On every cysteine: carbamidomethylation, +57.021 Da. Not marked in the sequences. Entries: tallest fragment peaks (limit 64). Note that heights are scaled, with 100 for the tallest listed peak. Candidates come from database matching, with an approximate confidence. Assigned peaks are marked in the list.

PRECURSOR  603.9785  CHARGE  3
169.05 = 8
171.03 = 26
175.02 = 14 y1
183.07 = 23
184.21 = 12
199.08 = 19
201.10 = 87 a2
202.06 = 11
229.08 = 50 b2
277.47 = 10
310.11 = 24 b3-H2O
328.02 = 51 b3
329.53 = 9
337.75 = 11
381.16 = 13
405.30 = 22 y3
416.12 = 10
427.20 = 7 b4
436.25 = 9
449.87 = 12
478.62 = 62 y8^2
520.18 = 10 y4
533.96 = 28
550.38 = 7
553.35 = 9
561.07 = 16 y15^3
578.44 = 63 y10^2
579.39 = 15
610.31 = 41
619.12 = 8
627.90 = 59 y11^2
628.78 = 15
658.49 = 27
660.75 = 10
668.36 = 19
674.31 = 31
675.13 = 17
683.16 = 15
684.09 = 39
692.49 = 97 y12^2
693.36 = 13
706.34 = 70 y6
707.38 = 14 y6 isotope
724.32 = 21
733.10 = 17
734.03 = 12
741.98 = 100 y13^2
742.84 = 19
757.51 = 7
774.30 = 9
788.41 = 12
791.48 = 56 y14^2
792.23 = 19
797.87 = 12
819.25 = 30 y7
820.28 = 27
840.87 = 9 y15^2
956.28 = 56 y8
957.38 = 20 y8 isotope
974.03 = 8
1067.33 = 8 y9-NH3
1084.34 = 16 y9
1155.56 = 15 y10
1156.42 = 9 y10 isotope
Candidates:
1. EVVVEVAQHIGEDMVR [99%]
Modifications: none
Chemical formula: C77H128N22O26S
Theoretical neutral mass: 1808.9091 Da
Mass error: +2.5 ppm
Intensity explained: 60%
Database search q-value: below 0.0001
From protein: ATP synthase subunit beta (atpD, D6GTR0)
Position in protein: 41-56
Species: Filifactor alocis
Precursor neutral mass: 1808.914 Da

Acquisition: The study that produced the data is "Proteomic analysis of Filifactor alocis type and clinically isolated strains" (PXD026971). The sample material stems from Filifactor alocis. Recorded for this sample: material: cells; medium: fastidious anaerobe agar; time: 3 days; extract: tryptic digest (PreOmics iST). The digesting enzyme was trypsin. The spectra come from Orbitrap Fusion, and fragmentation was by HCD. Fragment masses are of low resolution, good to about 0.5 m/z.